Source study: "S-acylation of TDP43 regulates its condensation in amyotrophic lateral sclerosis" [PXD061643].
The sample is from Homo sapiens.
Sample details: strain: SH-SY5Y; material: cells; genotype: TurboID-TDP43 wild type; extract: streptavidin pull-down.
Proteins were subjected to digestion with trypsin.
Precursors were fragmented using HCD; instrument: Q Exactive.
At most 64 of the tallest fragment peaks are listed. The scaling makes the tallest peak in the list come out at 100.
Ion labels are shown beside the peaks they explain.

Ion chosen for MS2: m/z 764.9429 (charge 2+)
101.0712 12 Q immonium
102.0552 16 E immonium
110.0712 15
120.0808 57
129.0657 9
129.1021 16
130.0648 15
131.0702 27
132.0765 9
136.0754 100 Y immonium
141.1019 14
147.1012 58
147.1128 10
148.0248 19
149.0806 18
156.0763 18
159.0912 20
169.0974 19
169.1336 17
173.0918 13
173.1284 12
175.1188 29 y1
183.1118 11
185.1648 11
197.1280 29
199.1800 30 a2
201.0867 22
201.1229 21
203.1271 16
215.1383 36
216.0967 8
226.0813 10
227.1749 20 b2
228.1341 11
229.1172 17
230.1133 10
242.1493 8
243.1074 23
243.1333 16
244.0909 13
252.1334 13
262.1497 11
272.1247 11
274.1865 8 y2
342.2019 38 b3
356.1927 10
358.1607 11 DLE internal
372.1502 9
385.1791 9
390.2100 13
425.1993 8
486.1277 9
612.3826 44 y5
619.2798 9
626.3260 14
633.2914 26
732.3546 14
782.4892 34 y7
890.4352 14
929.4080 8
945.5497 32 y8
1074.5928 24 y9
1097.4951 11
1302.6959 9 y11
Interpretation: LLDLEYGLPIQVR, 99%
Modified residues: none; Formula: C71H117N17O20; Calculated monoisotopic mass: 1527.8661 Da; Precursor error: +3.4 ppm; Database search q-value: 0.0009; Protein: Pre-mRNA-splicing factor RBM22 (RBM22, Q9NW64); Protein positions: 85-97; Protein's organism: Homo sapiens; Precursor neutral mass: 1527.871 Da; Termini: one end was not made by the enzyme